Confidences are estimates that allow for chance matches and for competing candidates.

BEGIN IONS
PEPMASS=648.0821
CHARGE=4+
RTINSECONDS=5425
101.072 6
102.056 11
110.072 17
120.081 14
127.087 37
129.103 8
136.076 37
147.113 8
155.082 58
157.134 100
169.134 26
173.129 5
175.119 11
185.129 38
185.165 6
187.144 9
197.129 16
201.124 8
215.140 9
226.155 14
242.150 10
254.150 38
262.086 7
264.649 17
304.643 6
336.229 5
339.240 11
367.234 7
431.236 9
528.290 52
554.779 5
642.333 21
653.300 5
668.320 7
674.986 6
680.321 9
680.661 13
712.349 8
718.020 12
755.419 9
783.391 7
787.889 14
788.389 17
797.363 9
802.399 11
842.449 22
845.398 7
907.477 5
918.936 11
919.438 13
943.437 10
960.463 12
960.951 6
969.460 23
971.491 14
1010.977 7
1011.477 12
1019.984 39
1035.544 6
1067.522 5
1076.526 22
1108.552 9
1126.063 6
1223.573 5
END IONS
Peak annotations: 101.072: imm(Q), 102.056: imm(E), 110.072: imm(H), 120.081: imm(F), 127.087: int GP-CO, 155.082: int GP, 157.134: a2, 169.134: int PV-CO, 173.129: int SL-CO, 175.119: y1, 185.129: b2, 187.144: int LT-CO, 197.129: int PV, 201.124: int SL, 215.140: int LT, 242.150: b3, 254.150: int GPV, 264.649: y5²⁺, 367.234: int LGPV, 431.236: y4, 528.290: y5, 554.779: y10²⁺, 642.333: y6, 680.321: y18³⁺, 680.661: y18³⁺ isotope, 718.020: y19³⁺, 755.419: y7, 783.391: y21³⁺, 787.889: y14²⁺, 788.389: y14²⁺ isotope, 802.399: y22³⁺, 842.449: y8, 845.398: y15²⁺, 918.936: y16²⁺, 919.438: y16²⁺ isotope, 960.463: y17-H2O²⁺, 960.951: y17-NH3²⁺, 969.460: y17²⁺, 971.491: y9, 1010.977: y18-H2O²⁺, 1011.477: y18-NH3²⁺, 1019.984: y18²⁺, 1067.522: y19-H2O²⁺, 1076.526: y19²⁺, 1108.552: y10, 1126.063: y20²⁺, 1223.573: y11
Interpretation: ALGPVLTTFDHTLDHESLNPGAQR (prob. 99%)
Modified residues: none
Formula: C113H177N33O37
Explained intensity: 84%
Backbone bonds with an ion: 18 of 23
Protein: Hexokinase-3 (HK3, P52790)
Location: 282-305
Residues whose order the peaks leave open: A1-L2, H11-L13, G21-Q23

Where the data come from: The analysed material came from Homo sapiens. Conditions of this sample: material: saliva; clinical group: healthy; fraction: 1. Note that fragmentation was by HCD.